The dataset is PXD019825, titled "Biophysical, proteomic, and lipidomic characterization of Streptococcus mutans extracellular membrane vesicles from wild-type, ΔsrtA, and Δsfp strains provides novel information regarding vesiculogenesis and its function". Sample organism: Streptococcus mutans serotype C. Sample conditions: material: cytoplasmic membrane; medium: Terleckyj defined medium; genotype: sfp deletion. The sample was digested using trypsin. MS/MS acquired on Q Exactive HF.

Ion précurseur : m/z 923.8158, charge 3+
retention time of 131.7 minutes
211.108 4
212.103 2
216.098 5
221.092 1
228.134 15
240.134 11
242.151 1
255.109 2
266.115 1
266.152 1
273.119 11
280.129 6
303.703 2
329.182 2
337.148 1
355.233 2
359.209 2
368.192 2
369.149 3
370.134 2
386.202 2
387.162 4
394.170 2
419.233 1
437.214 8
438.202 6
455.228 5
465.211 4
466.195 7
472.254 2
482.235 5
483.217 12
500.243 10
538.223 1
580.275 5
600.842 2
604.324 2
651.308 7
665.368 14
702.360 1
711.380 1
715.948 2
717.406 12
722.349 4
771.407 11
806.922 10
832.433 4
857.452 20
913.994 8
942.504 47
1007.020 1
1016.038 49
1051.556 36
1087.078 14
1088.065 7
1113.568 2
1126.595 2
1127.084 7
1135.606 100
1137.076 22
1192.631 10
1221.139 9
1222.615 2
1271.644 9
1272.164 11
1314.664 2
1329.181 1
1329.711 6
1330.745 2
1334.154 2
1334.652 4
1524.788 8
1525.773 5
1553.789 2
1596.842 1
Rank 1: LNTGNPAAFGLTAPDEVIRDLIMNAR
Confidence: near certain, 99%
Molecular formula: C120H197N35O38S
Calculated mass: 2768.4279 Da
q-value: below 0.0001
Protein match: alanine transaminase (IGS65_009315, A0AAX1K5F5)
Species: Streptococcus mutans
Measured neutral mass: 2768.426 Da
Stretches of unproven order: L1-N2, P14-D15, V17-R19, I22-R26
Marked peaks: 211.108: b2-NH3; 212.103: internal-NP; 216.098: internal-NT; 228.134: b2; 240.134: internal-PAA; 255.109: internal-NTG-H2O; 273.119: internal-NTG; 329.182: b3; 359.209: y6²⁺; 368.192: b4-H2O; 386.202: b4; 387.162: internal-NTGN; 472.254: a5; 482.235: b5-H2O; 483.217: b5-NH3; 500.243: b5; 580.275: b6-NH3; 600.842: y10²⁺; 604.324: y5; 651.308: b7-NH3; 665.368: y11²⁺; 717.406: y6; 722.349: b8-NH3; 771.407: y13²⁺; 806.922: y14²⁺; 832.433: y7; 857.452: y15²⁺; 913.994: y16²⁺; 942.504: y17²⁺; 1007.020: y18-H2O²⁺; 1016.038: y18²⁺; 1051.556: y19²⁺; 1087.078: y20²⁺; 1126.595: y21-H2O²⁺; 1127.084: y21-NH3²⁺; 1135.606: y21²⁺; 1192.631: y22²⁺; 1221.139: y23²⁺; 1271.644: y24²⁺; 1329.711: y11; 1524.788: y13-NH3